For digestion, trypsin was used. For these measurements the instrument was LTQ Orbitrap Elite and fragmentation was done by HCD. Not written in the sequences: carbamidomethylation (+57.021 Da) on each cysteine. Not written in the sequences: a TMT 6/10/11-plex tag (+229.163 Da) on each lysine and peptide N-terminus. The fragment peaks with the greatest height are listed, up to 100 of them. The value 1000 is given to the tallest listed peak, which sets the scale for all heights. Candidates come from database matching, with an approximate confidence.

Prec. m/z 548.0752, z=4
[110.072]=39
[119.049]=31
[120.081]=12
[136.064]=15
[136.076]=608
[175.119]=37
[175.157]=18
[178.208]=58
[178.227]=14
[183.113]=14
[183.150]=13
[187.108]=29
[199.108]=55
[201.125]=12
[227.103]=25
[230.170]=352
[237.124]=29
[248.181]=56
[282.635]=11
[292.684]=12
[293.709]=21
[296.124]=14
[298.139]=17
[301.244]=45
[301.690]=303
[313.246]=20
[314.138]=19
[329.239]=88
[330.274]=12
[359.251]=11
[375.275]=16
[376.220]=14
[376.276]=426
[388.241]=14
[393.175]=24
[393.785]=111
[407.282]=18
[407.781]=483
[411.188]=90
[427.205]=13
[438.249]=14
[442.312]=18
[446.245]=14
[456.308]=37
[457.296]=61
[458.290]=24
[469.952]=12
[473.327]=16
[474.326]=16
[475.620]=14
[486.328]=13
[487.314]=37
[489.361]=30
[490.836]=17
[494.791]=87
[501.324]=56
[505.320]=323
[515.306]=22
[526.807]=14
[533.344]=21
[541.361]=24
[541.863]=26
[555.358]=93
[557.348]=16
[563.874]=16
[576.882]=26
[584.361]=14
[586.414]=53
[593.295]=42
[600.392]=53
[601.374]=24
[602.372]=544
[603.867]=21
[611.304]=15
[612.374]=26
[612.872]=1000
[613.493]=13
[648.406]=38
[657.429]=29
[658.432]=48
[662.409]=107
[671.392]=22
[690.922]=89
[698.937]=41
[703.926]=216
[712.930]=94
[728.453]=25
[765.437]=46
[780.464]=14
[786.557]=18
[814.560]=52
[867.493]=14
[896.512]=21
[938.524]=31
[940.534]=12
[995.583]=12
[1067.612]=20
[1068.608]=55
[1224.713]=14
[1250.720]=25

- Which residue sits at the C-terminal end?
  It is lysine (K).

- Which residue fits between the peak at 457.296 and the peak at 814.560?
  The residue mass of lysine (K) with a TMT 6/10/11-plex tag is 357.258, which matches the gap of 357.264.

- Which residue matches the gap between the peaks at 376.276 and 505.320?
  That is a gap of 129.044, so it matches glutamate (E) (residue mass 129.043).

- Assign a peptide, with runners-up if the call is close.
  VQKPPTDVTYPEK
Match probability: 0.99
Also possible: none close

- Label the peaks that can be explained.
  - y1, 376.28
- y2, 505.32
- y3, 602.37
- y3 2+, 301.69
- y4, 765.44
- b1, 329.24
- b2, 457.30
- b3, 814.56
- b3 2+, 407.78
- b4 2+, 456.31
- b6 2+, 555.36
- b7 2+, 612.87
- b8 2+, 662.41
- b9 2+, 712.93
- y1-NH3, 359.25
- y2-H2O, 487.31
- y3-H2O, 584.36
- y3-H2O 2+, 292.68
- b7-H2O 2+, 603.87
- b9-H2O 2+, 703.93
- a1, 301.24
- a3, 786.56
- internal VT-H2O, 183.11
- internal PT, 199.11
- internal VT, 201.13
- internal PE, 227.10
- internal PTD-H2O, 296.12
- internal PTD, 314.14
- internal PPTD, 411.19
- internal QK, 486.33
- internal PPTDVT, 611.30
- imm Y, 136.08
- intact tag, 230.17

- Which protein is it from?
  NADH dehydrogenase (Ubiquinone) flavoprotein 3 (Ndufv3, Q91WP8), residues 213 to 225.

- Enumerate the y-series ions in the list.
  y1, y2, y3 and y4.

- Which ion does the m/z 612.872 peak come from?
  The identity of the m/z 612.872 peak is b7 2+: the first 7 residues (VQKPPTD), charge 2+.

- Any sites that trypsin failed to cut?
  No missed cleavages.